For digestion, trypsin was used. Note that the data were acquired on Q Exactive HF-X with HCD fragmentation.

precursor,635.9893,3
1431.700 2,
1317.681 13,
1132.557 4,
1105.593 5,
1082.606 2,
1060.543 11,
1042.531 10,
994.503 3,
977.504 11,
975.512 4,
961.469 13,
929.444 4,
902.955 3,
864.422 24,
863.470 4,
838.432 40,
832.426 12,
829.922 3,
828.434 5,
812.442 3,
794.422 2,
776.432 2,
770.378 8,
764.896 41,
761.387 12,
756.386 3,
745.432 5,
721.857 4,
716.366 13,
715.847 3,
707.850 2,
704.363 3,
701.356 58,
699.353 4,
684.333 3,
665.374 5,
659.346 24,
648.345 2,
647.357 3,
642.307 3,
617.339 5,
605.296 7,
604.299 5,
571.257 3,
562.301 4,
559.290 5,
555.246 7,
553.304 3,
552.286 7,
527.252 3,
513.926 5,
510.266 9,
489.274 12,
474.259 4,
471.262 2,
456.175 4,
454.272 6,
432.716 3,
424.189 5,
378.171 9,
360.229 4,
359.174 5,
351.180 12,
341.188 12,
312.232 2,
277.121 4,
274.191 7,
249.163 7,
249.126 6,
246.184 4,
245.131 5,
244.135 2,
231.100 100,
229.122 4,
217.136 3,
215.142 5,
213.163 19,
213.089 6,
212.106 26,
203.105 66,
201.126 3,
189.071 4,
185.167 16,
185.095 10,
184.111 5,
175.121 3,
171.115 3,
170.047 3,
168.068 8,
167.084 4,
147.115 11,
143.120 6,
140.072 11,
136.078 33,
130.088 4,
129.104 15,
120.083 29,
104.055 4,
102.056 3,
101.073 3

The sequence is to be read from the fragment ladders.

Taking the precursor at m/z 635.9893 with its charge of 3+, we get a neutral mass of 1904.946 Da.

y series read C-terminus first; origin at water plus a proton (19.018):
y1 147.115: +128.097 = K
y2 246.184: +99.069 = V
y3 360.229: +114.045 = N
y4 489.274: +129.045 = E
y5 604.299: +115.025 = D
y6 701.356: +97.057 = P
y7 864.422: +163.066 = Y
y8 977.504: +113.082 = L/I
y9 1105.593: +128.089 = K
y11 1317.681: +212.088 = a gap that could be D + P
Between the last y ion and the whole peptide (MH+): 588.27 = an unassigned stretch

b fragments, read from the N-terminus, starting with one proton (1.007):
b2 231.100: +230.093 = a gap that could be E + T, or M + V
b3 378.171: +147.071 = F
b? 929.444: +551.273 = an unassigned stretch
b? 1042.531: +113.087 = L/I

From b 378.171, y 1317.681 and the neutral mass: 211.11 = a gap that could be N + P

Putting the steps together: <230.093>F<211.11><212.088>KLYPDENVK. This is not a full sequence. L stands for leucine or isoleucine, which have the same mass.

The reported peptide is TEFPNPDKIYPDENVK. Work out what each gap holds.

230.093 Da is TE, whose residues add up to 230.090.
211.11 Da is PN, whose residues add up to 211.096.
212.088 Da is PD, whose residues add up to 212.080.
Total: 1904.916 Da calculated, 1904.946 Da from the precursor.

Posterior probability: 0.99
Annotation:
- 102.056: imm E
- 120.083: imm F
- 129.104: y_1-H2O
- 130.088: y_1-NH3
- 136.078: imm Y
- 147.115: y_1
- 184.111: int. PN-CO
- 203.105: a_2
- 212.106: int. PN
- 213.089: b_2-H2O
- 217.136: int. FP-CO
- 231.100: b_2
- 245.131: int. FP
- 246.184: y_2
- 249.126: int. EF-CO
- 277.121: int. EF
- 341.188: int. PDK
- 351.180: y_6++
- 359.174: int. FPN
- 360.229: y_3
- 378.171: b_3
- 424.189: int. PNPD
- 432.716: y_7++
- 454.272: int. PDKI
- 456.175: int. PDEN
- 471.262: y_4-H2O
- 489.274: y_4
- 510.266: y_13+++
- 552.286: int. PNPDK
- 553.304: y_9++
- 555.246: int. PDENV
- 559.290: y_14+++
- 571.257: b_5-H2O
- 604.299: y_5
- 617.339: int. PDKIY
- 659.346: y_11++
- 665.374: int. PNPDKI
- 684.333: y_6-NH3
- 701.356: y_6
- 707.850: y_12-NH3++
- 716.366: y_12++
- 756.386: y_13-NH3++
- 764.896: y_13++
- 829.922: y_14-NH3++
- 838.432: y_14++
- 864.422: y_7
- 902.955: y_15++
- 929.444: b_8
- 977.504: y_8
- 1042.531: b_9
- 1105.593: y_9
- 1317.681: y_11
Another precursor seems to contribute: VLVEAGVSEDVR (2+), giving y_1 175.121, b_2 213.163, y_2 274.191, b_3 312.232, y_5 605.296, y_6 704.363, y_7 761.387, y_8 832.426, y_9 961.469, y_10 1060.543